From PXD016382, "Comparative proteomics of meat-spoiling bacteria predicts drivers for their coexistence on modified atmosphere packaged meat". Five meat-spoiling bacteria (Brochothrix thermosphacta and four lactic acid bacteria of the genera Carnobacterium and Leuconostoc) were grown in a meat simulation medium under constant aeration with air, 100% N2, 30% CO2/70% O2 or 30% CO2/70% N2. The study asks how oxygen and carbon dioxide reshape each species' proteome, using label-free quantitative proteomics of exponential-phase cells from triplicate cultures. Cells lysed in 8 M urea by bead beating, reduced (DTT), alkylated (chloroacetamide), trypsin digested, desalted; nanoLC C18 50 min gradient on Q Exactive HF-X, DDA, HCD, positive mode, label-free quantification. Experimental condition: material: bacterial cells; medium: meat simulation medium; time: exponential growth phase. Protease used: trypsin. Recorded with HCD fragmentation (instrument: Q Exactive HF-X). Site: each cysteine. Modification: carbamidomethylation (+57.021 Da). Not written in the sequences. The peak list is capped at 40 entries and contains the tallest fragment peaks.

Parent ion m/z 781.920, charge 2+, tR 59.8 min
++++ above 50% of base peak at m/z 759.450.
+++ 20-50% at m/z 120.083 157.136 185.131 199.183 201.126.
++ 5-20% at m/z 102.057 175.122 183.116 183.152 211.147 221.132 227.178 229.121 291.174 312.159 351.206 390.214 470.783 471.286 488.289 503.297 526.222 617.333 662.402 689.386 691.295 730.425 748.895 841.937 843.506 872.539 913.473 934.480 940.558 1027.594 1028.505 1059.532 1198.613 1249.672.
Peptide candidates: {"ALEN(deam)DFLPPTIGFK": "85%"}
Mods: deamidation on N4
Matched intensity: 43%
Bonds covered: 6 of 13
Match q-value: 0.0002
Taxon: Carnobacterium divergens
Stretches of unproven order: A1-L2, N4-F6, P9-I11, G12-K14
Peaks accounted for:
immonium E 102.057
immonium F 120.083
a2 157.136
b2 185.131
y3 351.206
b5-H2O 526.222
y6 662.402
b6 691.295
y7 759.450
y8 872.539
y11 1249.672